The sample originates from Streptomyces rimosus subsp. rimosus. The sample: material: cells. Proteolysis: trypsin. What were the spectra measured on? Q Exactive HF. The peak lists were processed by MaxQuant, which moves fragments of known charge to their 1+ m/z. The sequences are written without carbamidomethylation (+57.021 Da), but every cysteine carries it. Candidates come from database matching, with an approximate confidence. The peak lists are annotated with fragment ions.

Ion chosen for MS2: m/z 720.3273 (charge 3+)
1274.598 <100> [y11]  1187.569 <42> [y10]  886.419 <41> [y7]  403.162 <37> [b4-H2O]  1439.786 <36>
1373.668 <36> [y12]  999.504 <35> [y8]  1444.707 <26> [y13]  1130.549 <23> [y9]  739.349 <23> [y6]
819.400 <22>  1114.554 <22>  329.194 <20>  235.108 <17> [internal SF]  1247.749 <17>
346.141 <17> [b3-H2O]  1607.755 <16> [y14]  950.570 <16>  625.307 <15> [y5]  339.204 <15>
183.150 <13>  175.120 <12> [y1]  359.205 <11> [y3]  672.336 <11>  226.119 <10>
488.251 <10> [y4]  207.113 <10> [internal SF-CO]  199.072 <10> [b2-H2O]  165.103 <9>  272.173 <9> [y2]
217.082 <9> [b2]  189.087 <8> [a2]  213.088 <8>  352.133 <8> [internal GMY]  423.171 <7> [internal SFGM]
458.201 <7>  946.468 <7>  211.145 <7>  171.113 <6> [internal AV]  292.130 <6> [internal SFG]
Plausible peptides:
#1 ESFGMYAVSGMLFNHESPR, near certain, 99%
Mods: none; Chemical formula: C95H139N25O29S2; Theoretical neutral mass: 2157.9612 Da; Share of listed intensity explained: 71%; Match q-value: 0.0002; Source protein: GDP-mannose 4,6-dehydratase (gmd, A0ABY3YSY1); Residues: 174-192; Residues whose order the peaks leave open: E1-S2, F3-M5